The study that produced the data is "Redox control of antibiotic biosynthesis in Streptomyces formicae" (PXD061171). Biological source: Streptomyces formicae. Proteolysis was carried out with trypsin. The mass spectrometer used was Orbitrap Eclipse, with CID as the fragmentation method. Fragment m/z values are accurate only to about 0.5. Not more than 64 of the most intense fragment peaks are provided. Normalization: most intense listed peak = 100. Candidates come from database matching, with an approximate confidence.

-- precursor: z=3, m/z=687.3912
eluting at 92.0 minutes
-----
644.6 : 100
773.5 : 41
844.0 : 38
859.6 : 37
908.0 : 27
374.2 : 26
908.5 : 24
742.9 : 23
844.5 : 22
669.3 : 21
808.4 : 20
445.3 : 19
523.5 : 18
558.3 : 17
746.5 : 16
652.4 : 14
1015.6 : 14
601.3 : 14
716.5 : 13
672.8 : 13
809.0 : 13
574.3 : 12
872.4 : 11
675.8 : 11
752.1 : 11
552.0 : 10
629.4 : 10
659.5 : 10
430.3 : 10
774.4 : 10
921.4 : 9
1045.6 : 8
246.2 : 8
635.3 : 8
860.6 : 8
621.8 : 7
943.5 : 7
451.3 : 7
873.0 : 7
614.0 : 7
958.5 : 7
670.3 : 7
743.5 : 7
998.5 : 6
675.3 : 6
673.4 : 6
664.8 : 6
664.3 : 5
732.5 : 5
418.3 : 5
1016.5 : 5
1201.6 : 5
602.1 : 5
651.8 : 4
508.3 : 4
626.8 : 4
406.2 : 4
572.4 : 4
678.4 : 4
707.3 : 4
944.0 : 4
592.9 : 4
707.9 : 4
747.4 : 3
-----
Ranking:
1) [+304.2071]-ISAGLLWGNAGSALAGAAR (prob. 0.99)
Mods: a TMTpro tag on the N-terminus
Formula: C85[13C]7H151N25[15N]2O26
Monoisotopic mass: 2059.1499 Da
Precursor error: +0.9 ppm
Matched intensity: 70%
Cleavages seen: 15 of 18
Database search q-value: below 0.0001
Protein match: Ferric iron reductase (KY5_7366, A0A291QLN1)
Position in protein: 172-190
Organism: Streptomyces formicae
Measured neutral mass: 2059.152 Da
Order taken from the database: S2-L5
Peak labels: y2 246.2, y4 374.2, b1 418.3, y5 445.3, y12^2+ 508.3, b7^2+ 523.5, b8^2+ 552.0, y6 558.3, y13^2+ 601.3, y7 629.4, b10^2+ 644.6, b11^2+ 672.8, y8 or b12^2+ 716.5, y16^2+ or b13-H2O^2+ 742.9, b5 746.5, b5 isotope 747.4, b13^2+ 752.1, y9 773.5, y9 isotope 774.4, b14^2+ 808.4, b15^2+ 844.0, y10 844.5, b6 859.6, b6 isotope 860.6, b16^2+ 872.4, b17^2+ 908.0, b18^2+ 943.5, y11 958.5, y12-NH3 998.5, y12 1015.6, y12 isotope 1016.5, b7 1045.6, y13 1201.6